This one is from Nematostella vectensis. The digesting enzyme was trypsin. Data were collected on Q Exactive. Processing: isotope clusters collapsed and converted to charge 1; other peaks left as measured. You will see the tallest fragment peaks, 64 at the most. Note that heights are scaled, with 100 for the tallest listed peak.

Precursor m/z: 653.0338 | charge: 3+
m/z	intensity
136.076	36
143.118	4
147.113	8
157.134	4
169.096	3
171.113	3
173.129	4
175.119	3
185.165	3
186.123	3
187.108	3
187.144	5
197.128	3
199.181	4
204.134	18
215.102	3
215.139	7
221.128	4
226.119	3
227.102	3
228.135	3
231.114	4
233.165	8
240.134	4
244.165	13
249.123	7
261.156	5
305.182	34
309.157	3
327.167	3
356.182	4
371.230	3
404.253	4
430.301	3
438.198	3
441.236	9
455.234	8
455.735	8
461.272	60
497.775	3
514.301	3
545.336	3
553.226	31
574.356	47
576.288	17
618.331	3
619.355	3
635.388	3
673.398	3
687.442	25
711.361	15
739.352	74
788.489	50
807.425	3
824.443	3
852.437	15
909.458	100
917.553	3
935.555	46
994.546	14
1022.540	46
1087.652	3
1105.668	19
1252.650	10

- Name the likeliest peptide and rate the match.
  SRGGFAYLGLFTLLGVTGK (prob. 0.99)

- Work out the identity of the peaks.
  136.076  imm. Y
143.118  internal LG-CO
147.113  y1
171.113  internal LG
186.123  y2-H2O
187.108  y2-NH3
187.144  internal TL-CO
197.128  internal TL-H2O
204.134  y2
215.139  internal TL
221.128  internal FT-CO
231.114  internal FT-H2O
249.123  internal FT
305.182  y3
371.230  internal LGVT
404.253  y4
455.234  b9++
455.735  b9++ 13C
461.272  y5
574.356  y6
576.288  b6
687.442  y7
711.361  a7
739.352  b7
788.489  y8
824.443  a8
852.437  b8
909.458  b9
917.553  y9-H2O
935.555  y9
994.546  a10
1022.540  b10
1087.652  y11-H2O
1105.668  y11
1252.650  b12-H2O

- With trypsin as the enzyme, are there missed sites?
  1, namely after R2.

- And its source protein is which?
  Glutathione S-transferase 3, mitochondrial (NEMVEDRAFT_v1g240887, A7RV33), residues 112 to 130.

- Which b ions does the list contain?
  b6, b7, b8, b9 and b10.

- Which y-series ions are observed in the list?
  y1, y2, y3, y4, y5, y6, y7, y8, y9 and y11.